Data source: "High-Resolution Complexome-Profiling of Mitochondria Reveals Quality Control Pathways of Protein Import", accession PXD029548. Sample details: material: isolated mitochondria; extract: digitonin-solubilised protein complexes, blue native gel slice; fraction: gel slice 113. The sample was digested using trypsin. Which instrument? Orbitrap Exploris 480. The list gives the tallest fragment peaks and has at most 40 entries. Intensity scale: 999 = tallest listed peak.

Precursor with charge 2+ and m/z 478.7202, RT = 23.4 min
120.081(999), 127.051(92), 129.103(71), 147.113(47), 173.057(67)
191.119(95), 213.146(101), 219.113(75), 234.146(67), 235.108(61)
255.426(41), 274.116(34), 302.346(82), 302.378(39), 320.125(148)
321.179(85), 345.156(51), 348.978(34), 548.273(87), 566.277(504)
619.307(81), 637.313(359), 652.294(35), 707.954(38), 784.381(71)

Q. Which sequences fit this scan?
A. GDFASGTSSK 99%

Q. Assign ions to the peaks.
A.
- 120.081: imm(F)
- 129.103: y1-H2O
- 147.113: y1
- 173.057: b2
- 191.119: internal-FA-CO
- 219.113: internal-FA
- 234.146: y2
- 320.125: b3
- 321.179: y3
- 548.273: y6-H2O
- 566.277: y6
- 619.307: y7-H2O
- 637.313: y7
- 784.381: y8

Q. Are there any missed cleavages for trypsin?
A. There are none.

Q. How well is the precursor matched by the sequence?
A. The calculated value is m/z 478.7196, and the resulting error is +1.2 ppm.